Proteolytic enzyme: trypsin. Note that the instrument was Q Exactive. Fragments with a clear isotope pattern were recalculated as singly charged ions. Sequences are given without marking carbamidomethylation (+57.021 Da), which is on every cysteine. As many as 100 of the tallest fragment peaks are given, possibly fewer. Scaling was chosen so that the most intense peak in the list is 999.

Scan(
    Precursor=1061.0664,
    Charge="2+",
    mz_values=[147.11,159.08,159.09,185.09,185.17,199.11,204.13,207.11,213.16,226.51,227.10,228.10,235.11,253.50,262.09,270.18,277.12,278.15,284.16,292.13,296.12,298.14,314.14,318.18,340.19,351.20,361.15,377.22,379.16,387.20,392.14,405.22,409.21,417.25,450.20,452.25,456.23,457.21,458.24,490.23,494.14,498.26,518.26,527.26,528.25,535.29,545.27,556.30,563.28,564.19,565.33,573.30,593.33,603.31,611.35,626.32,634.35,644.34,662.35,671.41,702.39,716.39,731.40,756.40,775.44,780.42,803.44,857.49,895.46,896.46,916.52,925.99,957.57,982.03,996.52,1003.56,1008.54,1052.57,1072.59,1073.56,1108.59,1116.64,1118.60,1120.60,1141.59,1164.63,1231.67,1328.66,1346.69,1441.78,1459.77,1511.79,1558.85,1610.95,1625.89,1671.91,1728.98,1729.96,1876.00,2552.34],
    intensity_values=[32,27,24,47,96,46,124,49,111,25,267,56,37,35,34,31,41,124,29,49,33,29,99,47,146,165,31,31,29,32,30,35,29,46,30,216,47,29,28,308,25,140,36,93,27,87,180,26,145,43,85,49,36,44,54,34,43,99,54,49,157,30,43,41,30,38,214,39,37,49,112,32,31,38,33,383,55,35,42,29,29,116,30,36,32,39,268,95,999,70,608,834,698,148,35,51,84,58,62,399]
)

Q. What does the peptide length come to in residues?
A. Peptide length = 20 residues.

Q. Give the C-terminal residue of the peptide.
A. Residue: lysine (K).

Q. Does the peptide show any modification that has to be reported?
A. Modifications to report: none.

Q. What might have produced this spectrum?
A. ASSFGLVLDDISLTHLTFGK
Confidence in the match: 99%
Competing matches: none

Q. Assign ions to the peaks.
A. 147.11 = y1 +K, 204.13 = y2 +G, 351.20 = y3 +F, 452.25 = y4 +T, 565.33 = y5 +L, 702.39 = y6 +H, 803.44 = y7 +T, 916.52 = y8 +L, 1003.56 = y9 +S, 1116.64 = y10 +I, 1231.67 = y11 +D, 1346.69 = y12 +D, 1459.77 = y13 +L, 1558.85 = y14 +V, 1671.91 = y15 +L, 1728.98 = y16 +G, 1876.00 = y17 +F, 982.03 = y18^2+ +S, 159.08 = b2 +AS, 450.20 = b5 +SFG, 563.28 = b6 +L, 662.35 = b7 +V, 775.44 = b8 +L, 1441.78 = y13-H2O, 228.10 = b3-H2O, 545.27 = b6-H2O, 644.34 = b7-H2O, 535.29 = a6, 634.35 = a7, 185.17 = internal LV-CO, 207.11 = internal SF-CO, 213.16 = internal LV, 235.11 = internal SF, 270.18 = internal GLV, 292.13 = internal SFG, 318.18 = internal FGL, 379.16 = internal SSFG, 405.22 = internal SFGL, 417.25 = internal FGLV